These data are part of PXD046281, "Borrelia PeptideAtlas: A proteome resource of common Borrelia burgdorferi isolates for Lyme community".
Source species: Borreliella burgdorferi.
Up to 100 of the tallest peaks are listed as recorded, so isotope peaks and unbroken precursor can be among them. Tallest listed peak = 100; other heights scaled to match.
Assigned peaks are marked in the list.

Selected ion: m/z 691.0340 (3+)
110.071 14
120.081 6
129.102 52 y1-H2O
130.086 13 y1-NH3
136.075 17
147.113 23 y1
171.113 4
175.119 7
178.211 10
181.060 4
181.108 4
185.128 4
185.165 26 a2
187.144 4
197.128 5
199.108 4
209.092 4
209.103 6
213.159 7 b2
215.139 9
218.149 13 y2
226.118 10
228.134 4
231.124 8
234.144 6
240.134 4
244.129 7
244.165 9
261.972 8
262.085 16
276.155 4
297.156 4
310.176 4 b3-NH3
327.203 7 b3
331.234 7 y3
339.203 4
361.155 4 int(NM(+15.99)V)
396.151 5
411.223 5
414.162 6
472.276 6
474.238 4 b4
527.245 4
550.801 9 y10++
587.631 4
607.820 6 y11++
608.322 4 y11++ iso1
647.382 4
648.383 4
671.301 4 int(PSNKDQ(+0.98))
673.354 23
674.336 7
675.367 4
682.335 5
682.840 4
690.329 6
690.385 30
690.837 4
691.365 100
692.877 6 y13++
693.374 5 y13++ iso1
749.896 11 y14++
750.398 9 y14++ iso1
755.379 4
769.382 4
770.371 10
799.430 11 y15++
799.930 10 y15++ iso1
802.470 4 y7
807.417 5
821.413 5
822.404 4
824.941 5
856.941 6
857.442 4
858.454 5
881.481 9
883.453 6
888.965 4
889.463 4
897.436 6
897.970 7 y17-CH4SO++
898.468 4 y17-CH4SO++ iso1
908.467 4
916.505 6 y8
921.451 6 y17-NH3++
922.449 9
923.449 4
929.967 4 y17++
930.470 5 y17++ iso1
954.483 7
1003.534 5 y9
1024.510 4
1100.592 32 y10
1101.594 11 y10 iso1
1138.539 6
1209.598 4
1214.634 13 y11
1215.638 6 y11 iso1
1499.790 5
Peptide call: VLNM(+15.99)VNGLNPSNKDQ(+0.98)VLAK (prob. 55%); or VLNM(+15.99)VNGLNPSN(+0.98)KDQVLAK (prob. 45%)